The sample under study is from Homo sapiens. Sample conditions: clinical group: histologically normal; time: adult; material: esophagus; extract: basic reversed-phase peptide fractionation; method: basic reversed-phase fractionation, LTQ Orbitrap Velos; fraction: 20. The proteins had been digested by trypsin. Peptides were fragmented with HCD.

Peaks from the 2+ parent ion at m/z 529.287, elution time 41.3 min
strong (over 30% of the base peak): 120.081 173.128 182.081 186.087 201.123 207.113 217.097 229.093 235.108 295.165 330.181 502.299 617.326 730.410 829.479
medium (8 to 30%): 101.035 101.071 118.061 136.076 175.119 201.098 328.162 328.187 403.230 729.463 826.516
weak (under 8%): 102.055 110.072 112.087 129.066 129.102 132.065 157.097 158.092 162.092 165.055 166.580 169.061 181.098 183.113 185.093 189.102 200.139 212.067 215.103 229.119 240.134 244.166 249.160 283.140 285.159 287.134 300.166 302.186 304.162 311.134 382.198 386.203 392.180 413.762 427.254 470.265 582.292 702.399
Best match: [Carbamyl]-GQVLDVVER - firm
Modified residues: carbamylation on the N-terminus
Elemental formula: C44H76N14O16
Theoretical neutral mass: 1056.5564 Da
Cleavages seen: 8 of 8
Source protein: Laminin subunit beta-2 (LAMB2, P55268)
Location: 576-584
Precursor neutral mass: 1056.559 Da
Explained peaks:
ion	m/z
y1	175.119
y2	304.162
y3	403.230
y4	502.299
y5	617.326
y6	730.410
y7	829.479
b1	101.035
b2	229.093
b3	328.162
y1-NH3	158.092
y2-NH3	287.134
y3-NH3	386.203
y8-H2O 2+	470.265
b2-NH3	212.067
b3-NH3	311.134
a2	201.098
a3	300.166
VLD internal	328.187
VLDV internal	427.254
imm Q	101.071
imm E	102.055
imm R-NH3	112.087